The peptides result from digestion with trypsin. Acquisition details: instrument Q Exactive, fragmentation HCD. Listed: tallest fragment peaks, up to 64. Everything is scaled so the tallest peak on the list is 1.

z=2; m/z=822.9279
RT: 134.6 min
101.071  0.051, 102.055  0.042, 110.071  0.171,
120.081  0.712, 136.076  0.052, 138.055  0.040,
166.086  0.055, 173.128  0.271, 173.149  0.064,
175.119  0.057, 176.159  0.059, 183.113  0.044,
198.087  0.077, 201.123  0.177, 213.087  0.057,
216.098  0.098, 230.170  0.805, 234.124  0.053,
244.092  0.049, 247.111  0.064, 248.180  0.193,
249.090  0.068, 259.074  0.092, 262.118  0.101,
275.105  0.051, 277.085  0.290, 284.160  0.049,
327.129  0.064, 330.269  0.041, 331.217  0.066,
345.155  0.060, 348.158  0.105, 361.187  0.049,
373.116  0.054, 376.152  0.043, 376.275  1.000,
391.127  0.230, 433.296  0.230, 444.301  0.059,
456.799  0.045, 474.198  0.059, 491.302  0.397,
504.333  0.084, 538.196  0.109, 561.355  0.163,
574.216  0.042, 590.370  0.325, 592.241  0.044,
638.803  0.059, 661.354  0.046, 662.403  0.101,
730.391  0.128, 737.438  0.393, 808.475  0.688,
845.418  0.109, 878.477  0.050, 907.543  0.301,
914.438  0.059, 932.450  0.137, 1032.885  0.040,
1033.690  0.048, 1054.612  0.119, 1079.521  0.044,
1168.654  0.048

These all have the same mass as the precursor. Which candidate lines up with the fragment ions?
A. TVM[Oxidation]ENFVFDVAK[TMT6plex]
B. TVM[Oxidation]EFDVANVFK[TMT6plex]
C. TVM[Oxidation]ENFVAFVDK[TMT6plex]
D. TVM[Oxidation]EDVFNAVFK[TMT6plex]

Option C.

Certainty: firm
Peak assignments: 102.055 = immonium E | 120.081 = immonium F | 173.128 = a2 | 183.113 = b2-H2O | 201.123 = b2 | 216.098 = int. EN-CO | 230.170 = tag ion | 234.124 = int. NF-CO | 244.092 = int. EN | 247.111 = int. VM[Oxidation] | 249.090 = int. M[Oxidation]E-CO | 259.074 = int. M[Oxidation]E-H2O | 262.118 = int. NF | 277.085 = int. M[Oxidation]E | 284.160 = b3-CH4SO | 348.158 = b3 | 361.187 = int. NFV | 373.116 = int. M[Oxidation]EN-H2O | 376.152 = int. VM[Oxidation]E | 376.275 = y1 | 391.127 = int. M[Oxidation]EN | 491.302 = y2 | 538.196 = int. M[Oxidation]ENF | 574.216 = b5-NH3 | 590.370 = y3 | 737.438 = y4 | 808.475 = y5 | 907.543 = y6 | 1054.612 = y7 | 1168.654 = y8